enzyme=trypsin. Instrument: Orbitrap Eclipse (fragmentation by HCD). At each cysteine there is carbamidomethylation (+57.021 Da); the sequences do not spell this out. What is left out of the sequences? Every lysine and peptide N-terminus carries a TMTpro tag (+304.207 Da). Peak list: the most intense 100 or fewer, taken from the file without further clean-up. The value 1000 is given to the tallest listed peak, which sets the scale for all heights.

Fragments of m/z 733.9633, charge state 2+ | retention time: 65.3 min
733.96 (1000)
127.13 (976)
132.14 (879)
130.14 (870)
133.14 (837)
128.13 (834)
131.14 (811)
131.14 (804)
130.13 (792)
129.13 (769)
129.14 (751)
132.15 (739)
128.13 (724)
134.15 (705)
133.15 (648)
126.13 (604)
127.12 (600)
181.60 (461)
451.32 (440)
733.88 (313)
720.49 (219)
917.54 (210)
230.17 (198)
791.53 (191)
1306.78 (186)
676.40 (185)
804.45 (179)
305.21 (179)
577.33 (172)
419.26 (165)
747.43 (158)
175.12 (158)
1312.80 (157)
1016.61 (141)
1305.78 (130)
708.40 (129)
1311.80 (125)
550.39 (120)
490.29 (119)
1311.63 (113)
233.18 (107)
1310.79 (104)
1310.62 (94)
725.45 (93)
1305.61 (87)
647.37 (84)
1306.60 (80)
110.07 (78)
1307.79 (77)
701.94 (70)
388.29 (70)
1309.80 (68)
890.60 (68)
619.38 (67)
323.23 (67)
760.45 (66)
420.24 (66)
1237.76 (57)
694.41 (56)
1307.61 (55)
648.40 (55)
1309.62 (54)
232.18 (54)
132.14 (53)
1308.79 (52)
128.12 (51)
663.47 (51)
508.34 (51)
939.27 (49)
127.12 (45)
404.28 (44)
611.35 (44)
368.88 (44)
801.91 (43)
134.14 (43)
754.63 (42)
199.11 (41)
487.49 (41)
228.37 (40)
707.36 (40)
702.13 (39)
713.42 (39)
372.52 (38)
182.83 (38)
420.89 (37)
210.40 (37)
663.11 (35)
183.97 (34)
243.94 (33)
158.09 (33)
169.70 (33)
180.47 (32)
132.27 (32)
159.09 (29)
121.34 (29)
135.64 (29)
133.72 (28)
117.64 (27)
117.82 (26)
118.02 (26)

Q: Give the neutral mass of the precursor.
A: 1465.912 Da, where the mass equals 2 times (m/z − 1.00728).

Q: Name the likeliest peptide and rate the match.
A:
- NASVAGLVK: 0.99

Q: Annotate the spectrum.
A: 451.32 y1 | 550.39 y2 | 663.47 y3 | 720.49 y4 | 791.53 y5 | 890.60 y6 | 419.26 b1 | 490.29 b2 | 577.33 b3 | 676.40 b4 | 747.43 b5 | 804.45 b6 | 917.54 b7 | 1016.61 b8 | 648.40 a4 | 725.45 precursor-17^2 | 733.96 precursor^2 | 305.21 cleaved tag | 126.13 reporter | 127.12 reporter | 127.12 reporter | 127.13 reporter | 128.12 reporter | 128.13 reporter | 128.13 reporter | 129.13 reporter | 129.14 reporter | 130.13 reporter | 130.14 reporter | 131.14 reporter | 131.14 reporter | 132.14 reporter | 132.14 reporter | 132.15 reporter | 133.14 reporter | 133.15 reporter | 134.14 reporter | 134.15 reporter

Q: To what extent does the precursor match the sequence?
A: The mass error is +0.5 ppm, as the calculated m/z is 733.9630.

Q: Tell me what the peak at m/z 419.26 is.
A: What appears at m/z 419.26 is b1, namely the first residue (N), charge 1+.

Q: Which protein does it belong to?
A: FAS-associated death domain protein (Fadd, Q61160), residues 155 to 163.